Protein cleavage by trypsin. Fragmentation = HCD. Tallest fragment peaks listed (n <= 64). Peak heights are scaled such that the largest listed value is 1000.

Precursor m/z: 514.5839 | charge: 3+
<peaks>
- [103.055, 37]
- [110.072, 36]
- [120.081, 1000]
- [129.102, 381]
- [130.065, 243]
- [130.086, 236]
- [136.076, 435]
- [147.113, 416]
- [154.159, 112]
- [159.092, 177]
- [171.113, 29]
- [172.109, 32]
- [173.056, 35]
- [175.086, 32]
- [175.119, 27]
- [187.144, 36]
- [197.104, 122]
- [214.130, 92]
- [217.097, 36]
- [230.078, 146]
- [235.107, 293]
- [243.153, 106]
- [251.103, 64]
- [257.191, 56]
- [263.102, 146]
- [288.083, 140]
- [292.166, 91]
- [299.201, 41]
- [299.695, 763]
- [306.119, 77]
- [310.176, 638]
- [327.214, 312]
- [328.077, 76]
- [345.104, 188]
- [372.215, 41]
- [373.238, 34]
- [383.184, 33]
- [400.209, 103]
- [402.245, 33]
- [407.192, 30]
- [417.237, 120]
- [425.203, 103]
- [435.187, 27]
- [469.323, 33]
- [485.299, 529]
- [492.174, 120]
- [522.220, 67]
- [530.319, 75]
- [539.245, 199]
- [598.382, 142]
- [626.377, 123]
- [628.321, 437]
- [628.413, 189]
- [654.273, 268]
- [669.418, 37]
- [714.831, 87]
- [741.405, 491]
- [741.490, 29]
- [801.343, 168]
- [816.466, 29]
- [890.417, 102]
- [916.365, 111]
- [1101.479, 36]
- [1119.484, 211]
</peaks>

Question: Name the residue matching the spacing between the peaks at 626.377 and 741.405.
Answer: Gap of 115.028 observed, consistent with residue mass 115.027 for aspartate (D).

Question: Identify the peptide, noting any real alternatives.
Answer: LGRWIDFDNDYK
Estimated probability: 0.99
Also possible: nothing close

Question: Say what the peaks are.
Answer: 120.081 [F immonium]; 129.102 [y1-H2O]; 130.086 [y1-NH3]; 136.076 [Y immonium]; 147.113 [y1]; 159.092 [W immonium]; 171.113 [b2]; 214.130 [internal GR]; 230.078 [internal DN]; 235.107 [internal DF-CO]; 263.102 [internal DF]; 292.166 [y2-H2O]; 310.176 [y2]; 327.214 [b3]; 345.104 [internal DND]; 400.209 [internal GRW]; 407.192 [y3-H2O]; 425.203 [y3]; 492.174 [internal DFDN]; 522.220 [y4-NH3]; 539.245 [y4]; 598.382 [a5]; 626.377 [b5]; 654.273 [y5]; 714.831 [y11++]; 741.405 [b6]; 801.343 [y6]; 916.365 [y7]

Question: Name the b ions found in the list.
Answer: b2, b3, b5 and b6.

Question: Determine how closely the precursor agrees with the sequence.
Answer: The calculated m/z is 514.5843, so the error is -0.8 ppm.